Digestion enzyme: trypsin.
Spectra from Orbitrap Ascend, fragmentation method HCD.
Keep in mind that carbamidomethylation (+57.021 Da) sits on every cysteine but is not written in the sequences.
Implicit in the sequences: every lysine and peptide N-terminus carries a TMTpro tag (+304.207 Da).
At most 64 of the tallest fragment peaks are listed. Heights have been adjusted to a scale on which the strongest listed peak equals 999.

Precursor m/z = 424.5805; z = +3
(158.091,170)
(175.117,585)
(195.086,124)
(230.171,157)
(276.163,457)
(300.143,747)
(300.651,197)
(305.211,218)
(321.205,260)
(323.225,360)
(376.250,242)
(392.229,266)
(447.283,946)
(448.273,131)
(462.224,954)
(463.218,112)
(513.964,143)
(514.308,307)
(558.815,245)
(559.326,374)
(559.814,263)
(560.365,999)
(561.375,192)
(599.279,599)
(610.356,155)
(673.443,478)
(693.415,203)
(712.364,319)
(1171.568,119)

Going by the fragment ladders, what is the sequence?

In neutral form, the 3+ precursor at m/z 424.5805 has a mass of 1270.720 Da.

y-ion ladder, read starting at the C-terminus, from H2O plus a proton (19.018):
y1 175.117: +156.099 = R
y2 276.163: +101.046 = T
y 462.224: +186.061 = perhaps W, or A + D, or E + G (order unknown)
y 599.279: +137.055 = H
y 712.364: +113.085 = L/I
From the last y ion up to MH+: 559.36 = perhaps R + V, after taking off the terminal +304.21 (order unknown)

The b ladder begins at 1.007 (a proton) and is read from the N-terminus:
b1 376.250: +375.243 = A with the terminal +304.21
b2 447.283: +71.033 = A
b3 560.365: +113.082 = L/I
b4 673.443: +113.078 = L/I

Combined: AALLH[186.061 Da]TR. These steps give only the mass of each gap. Leu and Ile weigh the same, so both are written L.

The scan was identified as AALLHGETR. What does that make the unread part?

186.061 Da is GE, whose residues add up to 186.064.
Calculated mass 1270.732 Da; observed 1270.720 Da.

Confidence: 99%
Fragment matches:
b3 560.365
y4 462.224
b2 447.283
y5++ 300.143
y5 599.279
y1 175.117
b4 673.443
y2 276.163
y6 712.364
b1 376.250
tag ion 305.211
y1-NH3 158.091
internal HG 195.086